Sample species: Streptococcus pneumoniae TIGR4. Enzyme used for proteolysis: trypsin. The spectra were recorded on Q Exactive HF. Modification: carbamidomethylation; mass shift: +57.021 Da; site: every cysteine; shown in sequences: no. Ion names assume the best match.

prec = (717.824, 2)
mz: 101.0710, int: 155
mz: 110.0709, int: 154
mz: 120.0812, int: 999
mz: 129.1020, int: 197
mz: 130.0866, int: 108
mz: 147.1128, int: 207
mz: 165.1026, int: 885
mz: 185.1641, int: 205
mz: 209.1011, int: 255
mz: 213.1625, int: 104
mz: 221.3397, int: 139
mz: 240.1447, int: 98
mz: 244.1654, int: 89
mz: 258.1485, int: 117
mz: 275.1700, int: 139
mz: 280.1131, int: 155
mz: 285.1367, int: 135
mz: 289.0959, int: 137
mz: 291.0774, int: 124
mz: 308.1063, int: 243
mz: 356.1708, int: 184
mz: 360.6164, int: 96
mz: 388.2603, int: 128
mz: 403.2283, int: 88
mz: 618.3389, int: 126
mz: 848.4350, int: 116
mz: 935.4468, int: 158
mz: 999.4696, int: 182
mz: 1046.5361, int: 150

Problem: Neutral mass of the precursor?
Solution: 1433.633 Da [(m/z − 1.00728) × 2].

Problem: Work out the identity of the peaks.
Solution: 147.1128 = y1 +K, 275.1700 = y2 +Q, 388.2603 = y3 +L, 618.3389 = y5 +TE, 999.4696 = y8 +SFM[Oxidation], 308.1063 = b2 +FC, 129.1020 = y1-H2O, 130.0866 = y1-NH3, 258.1485 = y2-NH3, 280.1131 = a2, 289.0959 = int(CQ), 101.0710 = Q immonium, 120.0812 = F immonium

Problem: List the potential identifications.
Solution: FCQSFM[Oxidation]TELQK
Probability correct: 0.99

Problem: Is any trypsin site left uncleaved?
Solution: None were missed.

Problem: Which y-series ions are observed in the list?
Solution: y1, y2, y3, y5 and y8.

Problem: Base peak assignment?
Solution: m/z 120.0812 = F immonium; the immonium ion of phenylalanine.

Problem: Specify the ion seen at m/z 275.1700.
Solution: The signal at m/z 275.1700 corresponds to y2, namely the last 2 residues (QK), charge 1+.